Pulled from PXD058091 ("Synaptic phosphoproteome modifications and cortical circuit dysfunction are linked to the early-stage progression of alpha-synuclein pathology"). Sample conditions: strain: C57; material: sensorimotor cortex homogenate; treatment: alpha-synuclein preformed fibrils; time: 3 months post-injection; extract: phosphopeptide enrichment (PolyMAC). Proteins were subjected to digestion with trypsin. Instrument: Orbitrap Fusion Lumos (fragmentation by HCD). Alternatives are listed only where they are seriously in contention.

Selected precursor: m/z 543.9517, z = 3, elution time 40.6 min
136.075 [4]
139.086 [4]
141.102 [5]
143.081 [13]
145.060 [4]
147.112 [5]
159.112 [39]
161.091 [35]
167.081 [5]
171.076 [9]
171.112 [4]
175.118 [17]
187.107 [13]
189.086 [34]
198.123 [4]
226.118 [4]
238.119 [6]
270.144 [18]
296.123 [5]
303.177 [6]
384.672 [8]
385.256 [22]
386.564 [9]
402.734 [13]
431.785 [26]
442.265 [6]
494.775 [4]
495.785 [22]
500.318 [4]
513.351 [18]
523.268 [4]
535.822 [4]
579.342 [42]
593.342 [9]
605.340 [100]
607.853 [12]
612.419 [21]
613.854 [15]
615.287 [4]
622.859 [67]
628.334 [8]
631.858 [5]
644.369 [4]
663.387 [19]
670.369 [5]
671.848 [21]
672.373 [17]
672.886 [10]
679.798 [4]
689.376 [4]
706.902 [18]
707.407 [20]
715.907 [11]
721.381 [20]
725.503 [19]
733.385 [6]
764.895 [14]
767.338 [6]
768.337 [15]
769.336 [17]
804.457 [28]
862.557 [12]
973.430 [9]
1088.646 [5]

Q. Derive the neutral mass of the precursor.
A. Applying (m/z − 1.00728) × 3 yields 1628.833 Da.

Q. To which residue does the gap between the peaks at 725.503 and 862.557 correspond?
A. The residue mass of histidine (H) is 137.059, which matches the gap of 137.054.

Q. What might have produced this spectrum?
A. TSVSS[+79.9663]PEHLVKPLR
ID confidence: almost certain, 99%
Also possible: none close

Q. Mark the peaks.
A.
| m/z | ion |
|---|---|
| 159.11 | int(SV-CO) |
| 161.09 | a2 |
| 171.08 | b2-H2O |
| 175.12 | y1 |
| 187.11 | int(SV) |
| 189.09 | b2 |
| 270.14 | b3-H2O |
| 385.26 | y3 |
| 431.79 | y7 2+ |
| 513.35 | y4 |
| 535.82 | y9-H2O 2+ |
| 579.34 | y10-H3PO4 2+ |
| 612.42 | y5 |
| 622.86 | y11-H3PO4 2+ |
| 628.33 | y10 2+ |
| 671.85 | y11 2+ |
| 715.91 | y13-H3PO4 2+ |
| 721.38 | y12 2+ |
| 725.50 | y6 |
| 764.90 | y13 2+ |
| 862.56 | y7 |

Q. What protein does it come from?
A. DENN domain containing 1A (Dennd1a, A2ALU3), residues 82 to 95.

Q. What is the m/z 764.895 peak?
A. The signal at m/z 764.895 is annotated y13 2+: the last 13 residues (SVSSPEHLVKPLR), charge 2+.